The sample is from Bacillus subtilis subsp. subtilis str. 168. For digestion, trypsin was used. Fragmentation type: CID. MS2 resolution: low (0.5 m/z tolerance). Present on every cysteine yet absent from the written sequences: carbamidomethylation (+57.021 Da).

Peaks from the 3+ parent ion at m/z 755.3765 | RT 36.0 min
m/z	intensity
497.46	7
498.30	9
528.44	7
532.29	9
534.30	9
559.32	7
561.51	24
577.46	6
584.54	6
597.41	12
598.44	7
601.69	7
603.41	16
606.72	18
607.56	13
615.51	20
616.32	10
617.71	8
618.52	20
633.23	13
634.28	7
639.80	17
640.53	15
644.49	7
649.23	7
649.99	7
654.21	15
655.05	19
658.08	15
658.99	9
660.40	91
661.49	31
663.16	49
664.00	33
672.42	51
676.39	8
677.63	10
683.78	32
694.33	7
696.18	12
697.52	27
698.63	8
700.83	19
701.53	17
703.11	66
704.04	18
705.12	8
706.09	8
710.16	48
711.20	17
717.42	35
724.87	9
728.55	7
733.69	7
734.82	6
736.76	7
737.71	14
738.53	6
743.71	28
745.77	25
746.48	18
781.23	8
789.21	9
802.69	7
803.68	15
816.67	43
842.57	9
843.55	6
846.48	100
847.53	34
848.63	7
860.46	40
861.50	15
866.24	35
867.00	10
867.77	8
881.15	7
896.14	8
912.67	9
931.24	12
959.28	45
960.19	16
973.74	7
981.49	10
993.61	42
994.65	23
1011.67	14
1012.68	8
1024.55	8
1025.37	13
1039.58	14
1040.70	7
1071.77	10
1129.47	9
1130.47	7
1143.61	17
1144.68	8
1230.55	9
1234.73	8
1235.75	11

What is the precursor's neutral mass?
2263.108 Da [(m/z − 1.00728) × 3].

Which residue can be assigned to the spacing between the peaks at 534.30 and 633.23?
The gap is 98.93, which matches valine (V), residue mass 99.07.

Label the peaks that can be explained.
532.29 y4, 534.30 b5, 561.51 y9(2+), 603.41 y5, 633.23 b6, 634.28 b6 M+1, 660.40 y6, 661.49 y6 M+1, 683.78 y18(3+), 703.11 y12(2+), 710.16 b13(2+), 717.42 y19(3+), 816.67 y14(2+), 846.48 y7, 847.53 y7 M+1, 860.46 b8, 861.50 b8 M+1, 866.24 y15(2+), 959.28 y17(2+), 981.49 b18(2+), 993.61 y8, 994.65 y8 M+1, 1024.55 y18(2+), 1143.61 b11, 1144.68 b11 M+1

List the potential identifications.
DTMGEVKVPADKFWGAQTQR
Estimated confidence: almost certain
Other contenders: nothing close